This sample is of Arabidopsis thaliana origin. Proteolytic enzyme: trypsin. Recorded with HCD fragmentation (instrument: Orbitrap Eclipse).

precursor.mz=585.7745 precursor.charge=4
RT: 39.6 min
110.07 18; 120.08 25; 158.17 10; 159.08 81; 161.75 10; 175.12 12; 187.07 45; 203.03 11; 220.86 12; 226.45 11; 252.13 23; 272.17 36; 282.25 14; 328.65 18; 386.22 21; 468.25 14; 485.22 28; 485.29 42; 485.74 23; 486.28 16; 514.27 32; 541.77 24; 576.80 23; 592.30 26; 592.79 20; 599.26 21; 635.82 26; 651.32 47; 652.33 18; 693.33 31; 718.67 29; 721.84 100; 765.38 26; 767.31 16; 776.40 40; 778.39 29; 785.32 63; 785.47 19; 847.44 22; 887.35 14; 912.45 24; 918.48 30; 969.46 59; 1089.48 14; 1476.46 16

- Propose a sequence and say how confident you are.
  DATTHMQIGN(+0.98)STLGFNHQNPR
Posterior probability: 0.98

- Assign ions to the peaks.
  721.84 -> y13²⁺ | 159.08 -> a2 | 785.32 -> b7 | 969.46 -> y8 | 651.32 -> y17³⁺ | 187.07 -> b2 | 272.17 -> y2 | 514.27 -> y4 | 693.33 -> y12²⁺ | 778.39 -> y14²⁺ | 718.67 -> y19³⁺ | 765.38 -> y6 | 635.82 -> y11²⁺ | 592.30 -> y10²⁺ | 120.08 -> imm(F) | 912.45 -> y7 | 541.77 -> y9²⁺ | 386.22 -> y3 | 110.07 -> imm(H) | 767.31 -> b7-H2O | 175.12 -> y1

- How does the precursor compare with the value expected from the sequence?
  m/z calculated: 585.7751. Resulting error: -1.0 ppm.

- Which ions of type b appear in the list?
  b2 and b7.

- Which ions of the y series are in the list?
  y1, y2, y3, y4, y6, y7, y8, y9, y10, y11, y12, y13, y14, y17 and y19.